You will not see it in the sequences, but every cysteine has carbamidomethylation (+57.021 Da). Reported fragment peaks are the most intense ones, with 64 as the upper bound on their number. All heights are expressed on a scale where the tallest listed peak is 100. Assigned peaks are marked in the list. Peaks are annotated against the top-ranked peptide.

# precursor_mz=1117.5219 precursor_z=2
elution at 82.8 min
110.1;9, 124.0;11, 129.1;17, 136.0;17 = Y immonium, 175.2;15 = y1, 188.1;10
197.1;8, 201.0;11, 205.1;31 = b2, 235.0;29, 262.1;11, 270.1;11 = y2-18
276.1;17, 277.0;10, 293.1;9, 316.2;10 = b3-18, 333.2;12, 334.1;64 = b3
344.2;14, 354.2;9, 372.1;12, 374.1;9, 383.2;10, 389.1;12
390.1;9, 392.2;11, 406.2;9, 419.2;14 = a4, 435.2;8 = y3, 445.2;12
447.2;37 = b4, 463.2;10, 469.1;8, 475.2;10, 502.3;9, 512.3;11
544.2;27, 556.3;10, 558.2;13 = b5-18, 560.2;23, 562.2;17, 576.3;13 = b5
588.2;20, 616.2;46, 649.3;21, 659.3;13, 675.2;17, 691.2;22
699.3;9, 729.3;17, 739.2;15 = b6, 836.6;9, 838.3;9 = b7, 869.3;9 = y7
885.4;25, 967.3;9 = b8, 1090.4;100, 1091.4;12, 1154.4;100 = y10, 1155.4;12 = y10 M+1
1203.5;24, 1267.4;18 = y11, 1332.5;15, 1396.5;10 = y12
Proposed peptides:
1. GM(+15.99)EIEYVELPTSSFAEM(+15.99)IR - 0.99
Theoretical neutral mass: 2233.0283 Da
Matched intensity: 36%
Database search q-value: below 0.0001
Source protein: Uncharacterized protein (SPN3US_0135, G5DEM8)
Location: 85-103
Organism: Salmonella phage
Precursor neutral mass: 2233.029 Da
Residues whose order the peaks leave open: G1-M2, P10-S12, S13-E16, M17-I18

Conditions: In terms of species, the sample is from Salmonella phage SPN3US. Sample details: material: cells; medium: M9CA medium with glucose. Digested with trypsin. Instrument for these spectra: Orbitrap Fusion Lumos. Expect fragment mass errors of up to 0.5 m/z.